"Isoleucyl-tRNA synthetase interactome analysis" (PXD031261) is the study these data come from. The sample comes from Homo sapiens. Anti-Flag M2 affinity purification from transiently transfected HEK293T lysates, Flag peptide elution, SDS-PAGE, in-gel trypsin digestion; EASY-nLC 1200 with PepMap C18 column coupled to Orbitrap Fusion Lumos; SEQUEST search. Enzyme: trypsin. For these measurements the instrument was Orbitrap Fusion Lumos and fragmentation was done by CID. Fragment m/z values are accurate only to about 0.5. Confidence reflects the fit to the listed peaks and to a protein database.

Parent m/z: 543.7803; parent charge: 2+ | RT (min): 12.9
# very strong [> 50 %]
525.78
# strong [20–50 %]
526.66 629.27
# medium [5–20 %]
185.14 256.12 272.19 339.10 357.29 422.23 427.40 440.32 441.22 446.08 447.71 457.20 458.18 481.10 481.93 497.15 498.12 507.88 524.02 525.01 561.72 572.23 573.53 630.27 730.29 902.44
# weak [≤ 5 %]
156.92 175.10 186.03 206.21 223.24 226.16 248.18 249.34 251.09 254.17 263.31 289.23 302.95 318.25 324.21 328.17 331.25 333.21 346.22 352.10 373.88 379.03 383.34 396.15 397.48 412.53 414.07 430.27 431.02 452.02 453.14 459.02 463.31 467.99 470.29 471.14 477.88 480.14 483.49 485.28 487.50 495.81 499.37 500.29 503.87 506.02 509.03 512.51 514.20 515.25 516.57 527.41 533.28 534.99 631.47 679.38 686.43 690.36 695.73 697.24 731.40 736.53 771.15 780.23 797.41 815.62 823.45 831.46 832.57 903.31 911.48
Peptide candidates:
1. IAATTGN(deam)GQPR (near certain, 99%)
Elemental formula: C44H75N15O17
Monoisotopic mass: 1085.5465 Da
Precursor error: -0.4 ppm
Matched intensity: 22%
Bond coverage: 8 of 10
From protein: Isoform 1A of Mitogen-activated protein kinase kinase kinase 7 (MAP3K7, O43318-2)
Measured neutral mass: 1085.546 Da
Residues the ladder does not order: I1-A2, G8-Q9
Labelled peaks: y1 175.10, b2 185.14, y2-H2O 254.17, b3 256.12, y2 272.19, b4-H2O 339.10, y4 457.20, b6-H2O 497.15, y5 572.23, y6 629.27, y7 730.29, y7 13C 731.40, b9-H2O 797.41, y9 902.44, y9 13C 903.31